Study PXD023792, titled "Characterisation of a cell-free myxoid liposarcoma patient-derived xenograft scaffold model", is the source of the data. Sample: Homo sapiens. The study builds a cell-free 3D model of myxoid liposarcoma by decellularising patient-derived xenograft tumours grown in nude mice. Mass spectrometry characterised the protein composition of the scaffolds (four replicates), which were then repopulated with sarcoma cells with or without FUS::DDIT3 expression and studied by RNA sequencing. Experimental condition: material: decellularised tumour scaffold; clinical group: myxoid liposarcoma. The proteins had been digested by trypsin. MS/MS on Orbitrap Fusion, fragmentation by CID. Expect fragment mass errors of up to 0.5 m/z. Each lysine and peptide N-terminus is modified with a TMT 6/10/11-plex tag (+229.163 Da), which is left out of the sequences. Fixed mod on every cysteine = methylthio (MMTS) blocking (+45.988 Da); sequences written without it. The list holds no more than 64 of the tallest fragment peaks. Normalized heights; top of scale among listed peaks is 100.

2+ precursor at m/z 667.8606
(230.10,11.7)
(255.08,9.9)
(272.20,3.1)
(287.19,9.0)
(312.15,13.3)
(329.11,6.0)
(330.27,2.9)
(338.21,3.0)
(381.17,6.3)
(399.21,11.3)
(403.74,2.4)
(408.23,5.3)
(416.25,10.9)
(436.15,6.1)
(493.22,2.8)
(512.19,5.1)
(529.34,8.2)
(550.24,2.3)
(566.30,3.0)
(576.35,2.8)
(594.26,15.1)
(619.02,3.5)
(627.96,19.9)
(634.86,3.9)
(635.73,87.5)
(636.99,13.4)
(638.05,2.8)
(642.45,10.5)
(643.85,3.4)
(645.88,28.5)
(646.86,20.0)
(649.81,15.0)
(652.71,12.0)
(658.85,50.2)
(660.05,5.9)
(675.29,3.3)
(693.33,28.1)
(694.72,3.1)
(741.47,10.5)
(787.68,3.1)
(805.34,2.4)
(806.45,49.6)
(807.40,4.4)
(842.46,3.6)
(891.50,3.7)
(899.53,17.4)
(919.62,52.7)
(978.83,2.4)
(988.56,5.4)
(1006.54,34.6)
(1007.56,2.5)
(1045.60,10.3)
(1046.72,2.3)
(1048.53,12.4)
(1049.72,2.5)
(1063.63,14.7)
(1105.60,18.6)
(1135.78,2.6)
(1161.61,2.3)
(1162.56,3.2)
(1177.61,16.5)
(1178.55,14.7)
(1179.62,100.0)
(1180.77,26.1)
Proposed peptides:
- GCGTVLLSGPR | near certain, 99%
Formula: C53[13C]4H100N15[15N]O16S2 | Calculated monoisotopic mass: 1333.7049 Da | Intensity explained: 49% | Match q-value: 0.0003 | Source protein: Large ribosomal subunit protein eL18 (RPL18, Q07020) | Species: Homo sapiens | Observed mass: 1333.707 Da
Peaks accounted for:
| m/z | ion |
|---|---|
| 272.20 | y2 |
| 329.11 | y3 |
| 416.25 | y4 |
| 529.34 | y5 |
| 642.45 | y6 |
| 741.47 | y7 |
| 842.46 | y8 |
| 899.53 | y9 |
| 1048.53 | y10 |
| 287.19 | b1 |
| 436.15 | b2 |
| 493.22 | b3 |
| 594.26 | b4 |
| 693.33 | b5 |
| 806.45 | b6 |
| 919.62 | b7 |
| 1006.54 | b8 |
| 1063.63 | b9 |
| 255.08 | y2-NH3 |
| 312.15 | y3-NH3 |
| 399.21 | y4-NH3 |
| 576.35 | b4-H2O |
| 675.29 | b5-H2O |
| 988.56 | b8-H2O |
| 1045.60 | b9-H2O |
| 408.23 | a2 |
| 566.30 | a4 |
| 891.50 | a7 |
| 658.85 | prec-H2O(2+) |
| 807.40 | b6 13C |
| 1007.56 | b8 13C |
| 1046.72 | b9-H2O 13C |
| 1049.72 | y10 13C |